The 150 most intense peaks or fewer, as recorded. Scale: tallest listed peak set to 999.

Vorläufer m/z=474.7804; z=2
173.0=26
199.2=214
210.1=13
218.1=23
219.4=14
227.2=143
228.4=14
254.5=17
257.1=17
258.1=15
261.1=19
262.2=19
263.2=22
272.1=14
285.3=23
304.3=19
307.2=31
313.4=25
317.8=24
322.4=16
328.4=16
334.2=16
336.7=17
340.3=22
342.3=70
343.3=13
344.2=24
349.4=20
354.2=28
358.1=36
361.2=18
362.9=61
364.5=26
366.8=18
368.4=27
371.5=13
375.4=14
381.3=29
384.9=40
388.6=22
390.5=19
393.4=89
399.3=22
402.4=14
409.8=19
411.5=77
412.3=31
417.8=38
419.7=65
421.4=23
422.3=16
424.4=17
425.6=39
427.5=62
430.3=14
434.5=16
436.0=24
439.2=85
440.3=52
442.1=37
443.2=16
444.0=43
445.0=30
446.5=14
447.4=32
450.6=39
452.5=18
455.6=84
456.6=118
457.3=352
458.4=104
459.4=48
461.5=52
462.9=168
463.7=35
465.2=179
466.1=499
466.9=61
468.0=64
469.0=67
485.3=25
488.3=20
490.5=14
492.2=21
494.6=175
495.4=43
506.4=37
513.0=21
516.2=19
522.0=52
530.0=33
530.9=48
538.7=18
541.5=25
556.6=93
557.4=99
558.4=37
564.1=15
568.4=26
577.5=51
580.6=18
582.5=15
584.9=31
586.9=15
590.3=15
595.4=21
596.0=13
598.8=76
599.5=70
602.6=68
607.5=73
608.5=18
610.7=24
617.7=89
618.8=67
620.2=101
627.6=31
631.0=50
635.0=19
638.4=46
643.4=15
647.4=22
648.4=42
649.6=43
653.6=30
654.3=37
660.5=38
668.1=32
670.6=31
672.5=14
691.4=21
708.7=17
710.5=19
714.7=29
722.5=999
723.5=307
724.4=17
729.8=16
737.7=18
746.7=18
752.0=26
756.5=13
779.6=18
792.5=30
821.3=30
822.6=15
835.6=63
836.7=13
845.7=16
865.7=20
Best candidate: IIDLTAFR [0.98]
Modifications: none
Chemical formula: C44H73N11O12
Theoretical neutral mass: 947.5440 Da
Mass error: +2.3 ppm
Share of listed intensity explained: 38%
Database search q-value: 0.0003
Marked peaks: 199.2 a2, 227.2 b2, 342.3 b3, 393.4 y3, 455.6 b4, 466.1 precursor-H2O++, 494.6 y4, 495.4 y4 M+1, 556.6 b5, 607.5 y5, 608.5 y5 M+1, 627.6 b6, 722.5 y6, 723.5 y6 M+1, 835.6 y7, 836.7 y7 M+1

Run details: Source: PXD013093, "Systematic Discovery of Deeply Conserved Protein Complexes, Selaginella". organism=Selaginella moellendorffii. Enzymatic digestion was performed using trypsin. Analysis was carried out on Orbitrap Fusion Lumos. The fragment scans are low resolution (about ±0.5 m/z).